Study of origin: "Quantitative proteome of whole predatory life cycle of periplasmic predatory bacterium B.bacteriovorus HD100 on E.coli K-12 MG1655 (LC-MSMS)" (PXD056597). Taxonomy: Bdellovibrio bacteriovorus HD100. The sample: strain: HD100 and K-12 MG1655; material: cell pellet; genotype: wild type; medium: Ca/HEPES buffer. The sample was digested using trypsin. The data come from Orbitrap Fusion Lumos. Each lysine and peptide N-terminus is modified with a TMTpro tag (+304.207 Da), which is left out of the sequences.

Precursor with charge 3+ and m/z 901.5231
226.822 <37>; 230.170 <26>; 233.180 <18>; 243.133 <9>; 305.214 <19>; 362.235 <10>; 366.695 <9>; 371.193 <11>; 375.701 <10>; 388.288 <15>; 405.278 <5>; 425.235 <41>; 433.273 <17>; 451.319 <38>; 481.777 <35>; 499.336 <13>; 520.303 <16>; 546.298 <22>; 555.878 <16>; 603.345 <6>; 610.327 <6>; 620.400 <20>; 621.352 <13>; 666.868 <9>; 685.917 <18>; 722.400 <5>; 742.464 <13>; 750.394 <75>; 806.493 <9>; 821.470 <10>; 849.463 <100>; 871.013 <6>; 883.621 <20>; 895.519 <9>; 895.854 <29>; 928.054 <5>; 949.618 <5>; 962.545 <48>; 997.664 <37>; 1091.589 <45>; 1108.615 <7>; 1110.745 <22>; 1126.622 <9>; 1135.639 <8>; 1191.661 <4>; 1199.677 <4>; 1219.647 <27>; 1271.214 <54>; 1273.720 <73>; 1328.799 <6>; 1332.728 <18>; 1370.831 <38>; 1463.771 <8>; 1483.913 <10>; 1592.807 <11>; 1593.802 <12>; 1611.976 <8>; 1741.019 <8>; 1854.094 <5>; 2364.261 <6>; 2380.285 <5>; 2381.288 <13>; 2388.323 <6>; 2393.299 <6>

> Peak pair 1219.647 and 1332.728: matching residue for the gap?
The spacing of 113.081 matches leucine or isoleucine (L/I), whose residue mass is 113.084.

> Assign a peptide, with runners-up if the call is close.
GASTEVLEQIMELNKK
Confidence: 99%

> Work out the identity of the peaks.
243.133,int LE
305.214,whole tag
362.235,b_1
371.193,int LEQ
405.278,a_2
433.273,b_2
451.319,y_1
499.336,y_3²⁺
520.303,b_3
555.878,y_4²⁺
603.345,b_4-H2O
620.400,y_5²⁺
621.352,b_4
685.917,y_6²⁺
722.400,a_5
742.464,y_7²⁺
750.394,b_5
806.493,y_8²⁺
821.470,a_6
849.463,b_6
871.013,y_9²⁺
883.621,y_2
895.519,prec-H2O³⁺
895.854,prec-NH3³⁺
962.545,b_7
997.664,y_3
1091.589,b_8
1110.745,y_4
1126.622,b_15²⁺
1135.639,y_14²⁺
1219.647,b_9
1332.728,b_10
1370.831,y_6
1463.771,b_11
1483.913,y_7
1592.807,b_12
1593.802,b_12+i
1611.976,y_8
1741.019,y_9
1854.094,y_10